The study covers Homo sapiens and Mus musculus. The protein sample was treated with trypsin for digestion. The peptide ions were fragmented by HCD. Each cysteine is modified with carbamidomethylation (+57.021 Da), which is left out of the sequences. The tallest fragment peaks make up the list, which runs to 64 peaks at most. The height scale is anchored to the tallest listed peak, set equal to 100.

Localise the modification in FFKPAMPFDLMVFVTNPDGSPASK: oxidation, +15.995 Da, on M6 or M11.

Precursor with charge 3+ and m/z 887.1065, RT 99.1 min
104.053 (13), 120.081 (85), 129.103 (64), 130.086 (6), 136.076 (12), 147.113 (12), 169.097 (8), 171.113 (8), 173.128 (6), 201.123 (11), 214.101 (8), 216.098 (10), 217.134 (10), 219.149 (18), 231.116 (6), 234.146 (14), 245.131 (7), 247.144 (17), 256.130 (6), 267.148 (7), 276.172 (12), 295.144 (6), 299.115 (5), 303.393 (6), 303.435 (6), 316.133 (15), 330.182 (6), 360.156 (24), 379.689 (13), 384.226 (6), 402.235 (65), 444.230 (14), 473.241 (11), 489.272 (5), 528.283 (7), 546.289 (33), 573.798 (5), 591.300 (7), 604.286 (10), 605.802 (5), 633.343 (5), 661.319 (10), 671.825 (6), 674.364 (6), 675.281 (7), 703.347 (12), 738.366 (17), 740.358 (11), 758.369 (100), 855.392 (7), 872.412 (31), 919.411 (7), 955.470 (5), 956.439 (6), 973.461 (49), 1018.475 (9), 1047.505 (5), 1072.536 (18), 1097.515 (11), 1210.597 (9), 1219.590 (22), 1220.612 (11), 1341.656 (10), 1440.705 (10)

The site is M6, and the peptide is written FFKPAM(+15.99)PFDLMVFVTNPDGSPASK. Compatible with b6 at 738.366, b9 at 1097.515 and b10 at 1210.597: M6. Not compatible: M11.

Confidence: 99%
What each peak is:
- y1 +K, 147.113
- y2 +S, 234.146
- y4 +PA, 402.235
- y5 +S, 489.272
- y6 +G, 546.289
- y7 +D, 661.319
- y8 +P, 758.369
- y8 2+, 379.689
- y9 +N, 872.412
- y10 +T, 973.461
- y11 +V, 1072.536
- y12 +F, 1219.590
- b2 +FF, 295.144
- b6, 738.366
- b9 +PFD, 1097.515
- b10 +L, 1210.597
- b10 2+, 605.802
- b12 +MV, 1440.705
- y1-H2O, 129.103
- y1-NH3, 130.086
- y4-H2O, 384.226
- y6-H2O, 528.283
- y8-H2O, 740.358
- y9-NH3, 855.392
- y10-NH3, 956.439
- b6-CH4SO, 674.364
- a2, 267.148
- int PA, 169.097
- int VT-CO, 173.128
- int VT, 201.123
- int TN, 216.098
- int PF-CO, 217.134
- int VF-CO, 219.149
- int MV, 231.116
- int PF, 245.131
- int VF, 247.144
- int SPA, 256.130
- int FK, 276.172
- int PAM(+15.99), 316.133
- int PFD, 360.156
- int KPAM(+15.99), 444.230
- int PFDL, 473.241
- int PAM(+15.99)PFD, 675.281
- int PFDLMV, 703.347
- imm M, 104.053
- imm F, 120.081